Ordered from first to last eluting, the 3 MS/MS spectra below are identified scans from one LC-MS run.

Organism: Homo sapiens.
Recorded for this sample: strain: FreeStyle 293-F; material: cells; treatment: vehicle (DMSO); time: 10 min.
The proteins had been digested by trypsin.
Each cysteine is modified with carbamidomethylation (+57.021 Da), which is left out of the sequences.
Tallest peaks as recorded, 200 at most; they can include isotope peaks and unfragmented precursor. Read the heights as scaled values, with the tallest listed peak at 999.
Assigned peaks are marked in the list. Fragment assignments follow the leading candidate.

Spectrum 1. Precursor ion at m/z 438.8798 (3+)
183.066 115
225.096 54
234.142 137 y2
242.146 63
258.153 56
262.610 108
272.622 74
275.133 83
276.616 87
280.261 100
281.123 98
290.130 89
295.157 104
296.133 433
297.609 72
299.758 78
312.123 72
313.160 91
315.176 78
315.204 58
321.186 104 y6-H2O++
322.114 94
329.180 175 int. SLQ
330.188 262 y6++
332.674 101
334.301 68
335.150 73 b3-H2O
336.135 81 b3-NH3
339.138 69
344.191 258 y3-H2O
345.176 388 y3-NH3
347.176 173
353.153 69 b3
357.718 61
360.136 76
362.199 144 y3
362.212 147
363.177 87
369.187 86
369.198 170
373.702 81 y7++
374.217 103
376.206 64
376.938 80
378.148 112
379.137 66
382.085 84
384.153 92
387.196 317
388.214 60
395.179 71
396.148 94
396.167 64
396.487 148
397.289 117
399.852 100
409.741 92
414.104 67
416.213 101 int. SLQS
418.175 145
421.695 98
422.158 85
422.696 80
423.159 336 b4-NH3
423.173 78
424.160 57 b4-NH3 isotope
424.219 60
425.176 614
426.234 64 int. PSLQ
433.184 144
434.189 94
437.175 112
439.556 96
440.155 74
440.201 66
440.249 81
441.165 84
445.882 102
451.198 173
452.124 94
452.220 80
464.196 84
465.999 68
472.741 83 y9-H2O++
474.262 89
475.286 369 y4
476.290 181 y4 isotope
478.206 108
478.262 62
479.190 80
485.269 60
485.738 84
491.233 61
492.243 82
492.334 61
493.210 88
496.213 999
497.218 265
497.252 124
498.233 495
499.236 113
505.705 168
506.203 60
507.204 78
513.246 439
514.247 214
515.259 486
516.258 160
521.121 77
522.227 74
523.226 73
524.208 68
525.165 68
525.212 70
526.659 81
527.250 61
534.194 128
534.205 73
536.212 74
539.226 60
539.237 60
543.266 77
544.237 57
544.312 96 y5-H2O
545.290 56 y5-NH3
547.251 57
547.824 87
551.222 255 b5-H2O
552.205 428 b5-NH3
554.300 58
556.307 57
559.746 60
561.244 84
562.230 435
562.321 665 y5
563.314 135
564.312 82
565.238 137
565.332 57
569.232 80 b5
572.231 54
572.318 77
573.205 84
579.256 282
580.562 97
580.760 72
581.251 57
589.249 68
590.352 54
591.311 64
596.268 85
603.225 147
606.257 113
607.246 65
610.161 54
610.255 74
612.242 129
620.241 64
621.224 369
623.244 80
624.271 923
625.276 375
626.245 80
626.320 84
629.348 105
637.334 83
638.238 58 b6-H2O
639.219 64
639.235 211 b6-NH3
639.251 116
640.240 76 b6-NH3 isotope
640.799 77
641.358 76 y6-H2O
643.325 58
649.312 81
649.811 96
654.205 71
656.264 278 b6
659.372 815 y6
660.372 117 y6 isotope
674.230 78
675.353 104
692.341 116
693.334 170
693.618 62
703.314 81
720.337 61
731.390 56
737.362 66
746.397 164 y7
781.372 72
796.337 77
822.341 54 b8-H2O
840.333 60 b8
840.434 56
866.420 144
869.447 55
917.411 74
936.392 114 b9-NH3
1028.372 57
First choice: QSHSESPSLQSK, 99%
Mass error: -2.7 ppm | Intensity explained: 25% | Backbone bonds with an ion: 7 of 11 | Order taken from the database: Q1-H3, S4-E5, S11-K12

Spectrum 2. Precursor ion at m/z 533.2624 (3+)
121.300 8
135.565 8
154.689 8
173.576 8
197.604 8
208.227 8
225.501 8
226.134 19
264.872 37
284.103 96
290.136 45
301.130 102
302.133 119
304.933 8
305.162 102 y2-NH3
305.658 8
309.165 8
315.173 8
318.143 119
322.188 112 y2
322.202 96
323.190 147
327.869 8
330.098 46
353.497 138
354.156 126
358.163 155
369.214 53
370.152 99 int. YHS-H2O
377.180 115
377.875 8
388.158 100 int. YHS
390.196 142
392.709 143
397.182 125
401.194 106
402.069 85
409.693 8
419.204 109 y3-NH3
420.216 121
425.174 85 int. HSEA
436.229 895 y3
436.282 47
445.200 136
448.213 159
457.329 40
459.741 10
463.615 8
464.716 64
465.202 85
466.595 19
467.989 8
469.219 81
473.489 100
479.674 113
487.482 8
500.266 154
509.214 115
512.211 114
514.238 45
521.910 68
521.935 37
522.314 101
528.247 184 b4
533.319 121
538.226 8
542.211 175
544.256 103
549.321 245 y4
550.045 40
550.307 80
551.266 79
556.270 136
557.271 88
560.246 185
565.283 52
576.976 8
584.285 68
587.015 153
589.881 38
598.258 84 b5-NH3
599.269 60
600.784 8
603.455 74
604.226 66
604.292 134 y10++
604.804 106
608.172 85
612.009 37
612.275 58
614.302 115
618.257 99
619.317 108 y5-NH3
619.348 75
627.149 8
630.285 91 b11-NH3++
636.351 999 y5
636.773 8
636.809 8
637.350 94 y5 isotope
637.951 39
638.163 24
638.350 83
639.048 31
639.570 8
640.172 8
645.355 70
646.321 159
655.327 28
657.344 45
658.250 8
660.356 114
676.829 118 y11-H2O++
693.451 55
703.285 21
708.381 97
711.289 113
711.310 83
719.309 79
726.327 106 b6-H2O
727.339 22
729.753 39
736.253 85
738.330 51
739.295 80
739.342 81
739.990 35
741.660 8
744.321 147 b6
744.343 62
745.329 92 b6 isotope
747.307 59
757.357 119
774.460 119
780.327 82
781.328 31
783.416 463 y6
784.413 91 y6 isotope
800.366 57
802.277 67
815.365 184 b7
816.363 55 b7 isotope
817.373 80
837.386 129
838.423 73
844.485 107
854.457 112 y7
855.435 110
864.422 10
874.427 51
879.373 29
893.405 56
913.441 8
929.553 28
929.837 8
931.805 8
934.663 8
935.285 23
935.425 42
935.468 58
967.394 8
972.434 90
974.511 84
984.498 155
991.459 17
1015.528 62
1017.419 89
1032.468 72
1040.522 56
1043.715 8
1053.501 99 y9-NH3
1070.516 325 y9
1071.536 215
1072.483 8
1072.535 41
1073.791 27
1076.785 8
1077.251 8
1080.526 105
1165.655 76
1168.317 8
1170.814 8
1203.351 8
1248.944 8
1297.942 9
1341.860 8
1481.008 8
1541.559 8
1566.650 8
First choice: NLYHSEAFSINFR, 99%
Mass error: -2.0 ppm | Intensity explained: 34% | Backbone bonds with an ion: 8 of 12 | Order taken from the database: N1-Y3, S5-E6, F12-R13

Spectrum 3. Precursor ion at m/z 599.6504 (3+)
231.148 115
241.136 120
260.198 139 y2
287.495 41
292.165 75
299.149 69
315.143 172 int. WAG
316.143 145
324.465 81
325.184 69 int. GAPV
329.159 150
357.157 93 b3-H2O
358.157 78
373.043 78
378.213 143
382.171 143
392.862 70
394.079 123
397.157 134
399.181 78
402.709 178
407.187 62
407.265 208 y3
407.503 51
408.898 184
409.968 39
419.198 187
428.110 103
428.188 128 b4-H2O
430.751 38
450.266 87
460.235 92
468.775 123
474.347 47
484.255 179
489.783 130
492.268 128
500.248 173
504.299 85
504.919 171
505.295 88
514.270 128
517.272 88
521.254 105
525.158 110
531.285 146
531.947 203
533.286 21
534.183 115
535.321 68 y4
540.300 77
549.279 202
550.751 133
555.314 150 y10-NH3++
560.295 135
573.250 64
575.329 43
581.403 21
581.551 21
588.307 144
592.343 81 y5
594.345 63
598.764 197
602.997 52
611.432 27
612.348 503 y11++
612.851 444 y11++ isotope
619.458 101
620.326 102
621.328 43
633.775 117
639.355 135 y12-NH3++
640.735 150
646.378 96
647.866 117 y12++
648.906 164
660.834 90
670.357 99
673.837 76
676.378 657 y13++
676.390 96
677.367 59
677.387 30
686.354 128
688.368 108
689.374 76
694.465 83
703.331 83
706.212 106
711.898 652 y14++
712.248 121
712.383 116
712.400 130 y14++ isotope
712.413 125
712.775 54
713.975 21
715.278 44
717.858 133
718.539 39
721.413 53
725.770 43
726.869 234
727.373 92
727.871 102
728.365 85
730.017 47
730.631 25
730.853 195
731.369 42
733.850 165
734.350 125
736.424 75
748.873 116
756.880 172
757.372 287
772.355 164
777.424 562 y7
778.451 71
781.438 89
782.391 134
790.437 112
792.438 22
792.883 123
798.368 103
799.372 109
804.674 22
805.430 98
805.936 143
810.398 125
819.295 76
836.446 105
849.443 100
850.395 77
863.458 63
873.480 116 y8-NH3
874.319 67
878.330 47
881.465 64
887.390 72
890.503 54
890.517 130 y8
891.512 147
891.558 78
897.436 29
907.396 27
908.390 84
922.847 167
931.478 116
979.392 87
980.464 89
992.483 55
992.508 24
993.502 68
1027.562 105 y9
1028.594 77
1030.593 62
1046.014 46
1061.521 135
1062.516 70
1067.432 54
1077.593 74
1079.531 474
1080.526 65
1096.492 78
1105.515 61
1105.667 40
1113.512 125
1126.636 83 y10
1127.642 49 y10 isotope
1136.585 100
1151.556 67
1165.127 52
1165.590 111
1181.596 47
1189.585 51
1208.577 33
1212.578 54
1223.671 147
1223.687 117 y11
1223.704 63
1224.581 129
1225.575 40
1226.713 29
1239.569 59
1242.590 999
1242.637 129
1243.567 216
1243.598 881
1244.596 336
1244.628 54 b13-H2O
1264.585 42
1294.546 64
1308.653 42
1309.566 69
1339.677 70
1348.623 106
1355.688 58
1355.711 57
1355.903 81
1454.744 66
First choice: TSWAGAPVHLGQGQFLK, 99%
Mass error: -4.2 ppm | Intensity explained: 21% | Backbone bonds with an ion: 12 of 16 | Order taken from the database: T1-W3, G11-Q12, L16-K17